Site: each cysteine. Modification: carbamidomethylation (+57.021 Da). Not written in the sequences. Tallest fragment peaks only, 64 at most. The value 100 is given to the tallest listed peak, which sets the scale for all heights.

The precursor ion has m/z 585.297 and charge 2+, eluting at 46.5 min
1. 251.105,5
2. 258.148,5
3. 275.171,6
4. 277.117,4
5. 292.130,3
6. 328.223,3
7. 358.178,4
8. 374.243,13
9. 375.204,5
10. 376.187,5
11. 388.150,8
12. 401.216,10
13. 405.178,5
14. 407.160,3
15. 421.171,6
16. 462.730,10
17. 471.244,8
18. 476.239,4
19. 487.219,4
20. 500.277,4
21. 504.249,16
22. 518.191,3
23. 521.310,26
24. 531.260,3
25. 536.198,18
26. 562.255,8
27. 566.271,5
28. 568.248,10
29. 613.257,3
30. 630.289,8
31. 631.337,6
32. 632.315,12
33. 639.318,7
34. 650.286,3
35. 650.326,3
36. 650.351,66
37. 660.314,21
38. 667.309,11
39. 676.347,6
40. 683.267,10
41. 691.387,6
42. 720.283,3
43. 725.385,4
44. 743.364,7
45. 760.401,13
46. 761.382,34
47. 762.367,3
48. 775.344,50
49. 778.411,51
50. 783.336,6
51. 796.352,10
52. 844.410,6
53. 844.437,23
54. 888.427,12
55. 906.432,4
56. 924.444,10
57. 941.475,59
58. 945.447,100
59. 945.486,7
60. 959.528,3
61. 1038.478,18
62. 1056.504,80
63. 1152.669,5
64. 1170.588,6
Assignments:
y2 +QK: 275.17
y3 +V: 374.24
y4 +F: 521.31
y5 +E: 650.35
y6 +Q: 778.41
y7 +Y: 941.48
y7^2: 471.24
y8 +D: 1056.50
b6: 796.35
y2-NH3: 258.15
y6-H2O: 760.40
y6-NH3: 761.38
y7-NH3: 924.44
y7-NH3^2: 462.73
int(EF): 277.12
int(YQ): 292.13
int(EFV-H2O): 358.18
int(FVQ): 375.20
int(EFV): 376.19
int(QEF): 405.18
int(DYQ): 407.16
int(YQE): 421.17
int(QEFV): 504.25
int(DYQE): 536.20
First choice: LDYQEFVQK - firm, 99%
Formula: C54H80N12O17 | Calculated monoisotopic mass: 1168.5764 Da | Explained intensity: 52% | Backbone bonds with an ion: 7 of 8 | Residues the ladder does not order: Q8-K9

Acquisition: Source organism: Adineta vaga. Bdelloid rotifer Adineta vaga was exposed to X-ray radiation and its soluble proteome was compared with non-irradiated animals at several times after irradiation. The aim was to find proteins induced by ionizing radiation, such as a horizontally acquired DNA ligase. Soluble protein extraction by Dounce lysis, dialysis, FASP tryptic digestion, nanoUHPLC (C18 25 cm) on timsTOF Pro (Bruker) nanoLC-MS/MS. Experimental condition: material: whole animal soluble protein extract. Enzyme: trypsin. Instrument used: timsTOF Pro.